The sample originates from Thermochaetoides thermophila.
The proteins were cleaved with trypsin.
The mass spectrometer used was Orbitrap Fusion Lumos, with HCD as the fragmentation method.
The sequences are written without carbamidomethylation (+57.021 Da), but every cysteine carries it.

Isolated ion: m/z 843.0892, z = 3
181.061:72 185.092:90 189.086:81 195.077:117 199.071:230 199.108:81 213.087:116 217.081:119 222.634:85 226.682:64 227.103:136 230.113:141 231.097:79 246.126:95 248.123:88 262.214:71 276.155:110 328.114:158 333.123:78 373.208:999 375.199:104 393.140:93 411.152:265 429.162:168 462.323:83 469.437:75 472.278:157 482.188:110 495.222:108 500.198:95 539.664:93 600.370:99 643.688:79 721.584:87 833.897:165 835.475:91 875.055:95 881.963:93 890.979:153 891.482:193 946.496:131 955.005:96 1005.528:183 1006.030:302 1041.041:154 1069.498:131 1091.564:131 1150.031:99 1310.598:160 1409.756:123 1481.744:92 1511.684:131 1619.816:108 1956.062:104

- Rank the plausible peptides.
  ESETATQTAQATHTEVEIKVPEK, 99%

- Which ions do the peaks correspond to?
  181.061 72 none
185.092 90 none
189.086 81 a2+
195.077 117 none
199.071 230 b2-H2O+
199.108 81 int. PE-CO
213.087 116 int. ET-H2O
217.081 119 b2+
222.634 85 none
226.682 64 none
227.103 136 int. PE
230.113 141 int. TQ
231.097 79 int. ET
246.126 95 none
248.123 88 none
262.214 71 none
276.155 110 y2+
328.114 158 b3-H2O+
333.123 78 none
373.208 999 y3+
375.199 104 none
393.140 93 none
411.152 265 none
429.162 168 b4-H2O+
462.323 83 none
469.437 75 none
472.278 157 y4+
482.188 110 none
495.222 108 none
500.198 95 b5-H2O+
539.664 93 none
600.370 99 y5+
643.688 79 none
721.584 87 none
833.897 165 none
835.475 91 none
875.055 95 none
881.963 93 y16-H2O++
890.979 153 y16++
891.482 193 y16++ isotope
946.496 131 y17-NH3++
955.005 96 y17++
1005.528 183 y18++
1006.030 302 y18++ isotope
1041.041 154 y19++
1069.498 131 none
1091.564 131 y20++
1150.031 99 none
1310.598 160 none
1409.756 123 y12+
1481.744 92 none
1511.684 131 none
1619.816 108 none
1956.062 104 none

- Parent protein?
  Putative woronin body protein (CTHT_0014000, G0S1L2, Chaetomium thermophilum), residues 82 to 104.

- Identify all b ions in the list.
  b2.

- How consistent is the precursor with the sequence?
  Error +0.3 ppm vs. calculated m/z 843.0889.